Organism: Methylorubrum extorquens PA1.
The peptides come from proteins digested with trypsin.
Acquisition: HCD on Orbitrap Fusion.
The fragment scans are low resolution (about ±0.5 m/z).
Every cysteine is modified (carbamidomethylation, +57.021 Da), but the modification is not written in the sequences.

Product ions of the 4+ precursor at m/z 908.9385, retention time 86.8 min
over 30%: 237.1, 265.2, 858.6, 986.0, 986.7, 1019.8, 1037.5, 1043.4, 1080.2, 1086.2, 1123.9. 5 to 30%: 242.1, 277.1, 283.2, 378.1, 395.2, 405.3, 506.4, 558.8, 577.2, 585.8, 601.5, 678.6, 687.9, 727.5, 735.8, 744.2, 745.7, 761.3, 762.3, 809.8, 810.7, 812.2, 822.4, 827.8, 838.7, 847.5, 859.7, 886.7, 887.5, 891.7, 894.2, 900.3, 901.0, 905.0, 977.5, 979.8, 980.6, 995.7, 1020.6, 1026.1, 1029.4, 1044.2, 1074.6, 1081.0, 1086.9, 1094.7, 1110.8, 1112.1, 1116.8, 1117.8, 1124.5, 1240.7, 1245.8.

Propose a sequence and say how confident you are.
TYLQATPYFDRLDYVAPMNQEHAFCLAIER (99%)

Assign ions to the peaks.
237.1	a2
265.2	b2
378.1	b3
506.4	b4
558.8	y9^2+
577.2	b5
601.5	y5
761.3	y6
809.8	y13^2+
858.6	y14^2+
894.2	y15^2+
986.0	y24^3+
1019.8	y25^3+
1043.4	y26^3+
1086.2	y27^3+
1110.8	b28^3+
1116.8	y9
1123.9	y28^3+
1245.8	y10

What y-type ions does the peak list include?
y5, y6, y9, y10, y13, y14, y15, y24, y25, y26, y27 and y28.